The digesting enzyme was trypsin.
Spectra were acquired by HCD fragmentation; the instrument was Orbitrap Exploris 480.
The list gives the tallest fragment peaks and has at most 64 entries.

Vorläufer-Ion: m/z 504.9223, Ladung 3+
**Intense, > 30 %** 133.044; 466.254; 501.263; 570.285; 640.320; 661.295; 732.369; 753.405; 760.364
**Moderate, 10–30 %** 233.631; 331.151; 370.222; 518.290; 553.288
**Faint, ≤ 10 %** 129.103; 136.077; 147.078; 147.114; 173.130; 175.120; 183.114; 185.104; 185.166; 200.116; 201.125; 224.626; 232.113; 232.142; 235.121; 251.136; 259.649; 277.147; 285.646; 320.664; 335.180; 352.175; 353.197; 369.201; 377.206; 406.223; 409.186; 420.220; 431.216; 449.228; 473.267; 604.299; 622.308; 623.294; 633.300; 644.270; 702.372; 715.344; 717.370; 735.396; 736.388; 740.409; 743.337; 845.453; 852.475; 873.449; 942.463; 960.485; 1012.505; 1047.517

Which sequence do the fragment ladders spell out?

Precursor m/z = 504.9223, charge = 3+, neutral mass = 1511.745 Da.

With water plus a proton (19.018) as the starting point, the y ladder from the C-terminus reads:
y1 175.120: +156.102 = R
y2 232.142: +57.022 = G
y3 369.201: +137.059 = H
y4 466.254: +97.053 = P
y5 553.288: +87.034 = S
y6 640.320: +87.032 = S
y7 753.405: +113.085 = L/I
y8 852.475: +99.070 = V
y9 1012.505: +160.030 = C(+57.02)
Beyond the last y ion, up to the whole peptide (MH+): 500.25 = unidentified residues

From the N-terminus, the b series, with one proton (1.007) as its origin:
b(n) 200.116: +199.109 = a mass that would fit A + Q
b(n) 370.222: +170.106 = a mass that would fit A + V, or G + L/I
b(n) 501.263: +131.041 = M
b(n) 661.295: +160.032 = C(+57.02)
b(n) 760.364: +99.069 = V
b(n) 873.449: +113.085 = L/I
b(n) 960.485: +87.036 = S
b(n) 1047.517: +87.032 = S

Result: [199.109 Da][170.106 Da]MC(cam)VLSSPHGR, incomplete where a mass is shown. Leu and Ile weigh the same, so both are written L.

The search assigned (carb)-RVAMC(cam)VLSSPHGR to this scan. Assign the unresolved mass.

- (carb)-R: calculated 199.107, observed 199.109
- VA: calculated 170.106, observed 170.106
Its calculated mass is 1511.745 Da, and the precursor gives 1511.745.

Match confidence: 0.90
Assignments: Imm-C(cam) = 133.04, internal LS-CO = 173.13, y1 = 175.12, internal LS-H2O = 183.11, y3++ = 185.10, b1 = 200.12, internal LS = 201.13, y2 = 232.14, y4++ = 233.63, internal PH = 235.12, b4++ = 251.14, y5++ = 277.15, y6++ = 320.66, b5++ = 331.15, y3-NH3 = 352.18, b3-NH3 = 353.20, y3 = 369.20, b3 = 370.22, y7++ = 377.21, internal SSPH = 409.19, y4-NH3 = 449.23, y4 = 466.25, a4 = 473.27, b4 = 501.26, y5 = 553.29, y6-H2O = 622.31, y6-NH3 = 623.29, a5 = 633.30, y6 = 640.32, b5-NH3 = 644.27, b5 = 661.30, a6 = 732.37, y7-H2O = 735.40, b6-NH3 = 743.34, y7 = 753.41, b6 = 760.36, a7 = 845.45, y8 = 852.48, b7 = 873.45, b8-H2O = 942.46, b8 = 960.49, y9 = 1012.51, b9 = 1047.52